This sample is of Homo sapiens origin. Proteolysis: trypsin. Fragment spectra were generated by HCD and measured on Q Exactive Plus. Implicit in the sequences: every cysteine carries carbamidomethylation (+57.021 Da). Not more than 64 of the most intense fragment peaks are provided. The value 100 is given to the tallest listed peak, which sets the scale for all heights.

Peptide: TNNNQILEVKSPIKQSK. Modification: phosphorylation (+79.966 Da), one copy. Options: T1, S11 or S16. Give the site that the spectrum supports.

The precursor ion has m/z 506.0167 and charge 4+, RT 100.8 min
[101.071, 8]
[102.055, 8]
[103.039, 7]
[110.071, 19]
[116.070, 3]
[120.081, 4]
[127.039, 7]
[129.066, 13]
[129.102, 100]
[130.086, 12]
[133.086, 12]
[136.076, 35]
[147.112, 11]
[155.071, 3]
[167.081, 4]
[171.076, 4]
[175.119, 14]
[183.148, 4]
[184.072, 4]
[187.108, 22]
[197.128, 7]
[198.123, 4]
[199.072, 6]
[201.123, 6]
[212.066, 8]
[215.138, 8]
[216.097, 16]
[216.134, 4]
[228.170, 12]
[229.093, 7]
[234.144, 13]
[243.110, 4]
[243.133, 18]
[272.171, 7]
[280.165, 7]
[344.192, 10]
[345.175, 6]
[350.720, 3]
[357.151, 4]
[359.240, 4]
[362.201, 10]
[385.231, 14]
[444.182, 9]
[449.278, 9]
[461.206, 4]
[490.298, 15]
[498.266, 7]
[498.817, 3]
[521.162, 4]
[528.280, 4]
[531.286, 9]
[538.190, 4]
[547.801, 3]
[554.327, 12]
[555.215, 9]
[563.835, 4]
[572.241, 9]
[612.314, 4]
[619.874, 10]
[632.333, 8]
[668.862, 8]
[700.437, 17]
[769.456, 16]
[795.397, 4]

The assignment to S11 agrees with y2 at 234.144, y4 at 490.298 and y6 at 700.437, while the assignment to S16 does not. The evidence from b2 at 216.097, b4 at 444.182 and b5 at 572.241 fits S11 and not T1. The position is S11, as in TNNNQILEVKS(+79.97)PIKQSK.

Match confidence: firm
Labelled peaks: [(147.112, "y1 +K"), (234.144, "y2 +S"), (362.201, "y3 +Q"), (490.298, "y4 +K"), (700.437, "y6 +PI"), (350.720, "y6++"), (498.266, "y8++ +KS(+79.97)"), (547.801, "y9++ +V"), (668.862, "y11++ +LE"), (216.097, "b2 +TN"), (444.182, "b4 +NN"), (572.241, "b5 +Q"), (129.102, "y1-H2O"), (130.086, "y1-NH3"), (216.134, "y2-H2O"), (344.192, "y3-H2O"), (345.175, "y3-NH3"), (769.456, "y7-H3PO4"), (385.231, "y7-H3PO4++"), (449.278, "y8-H3PO4++"), (498.817, "y9-H3PO4++"), (619.874, "y11-H3PO4++"), (199.072, "b2-NH3"), (555.215, "b5-NH3"), (357.151, "internal NNQ"), (554.327, "internal PIKQS"), (101.071, "Imm-Q"), (102.055, "Imm-E")]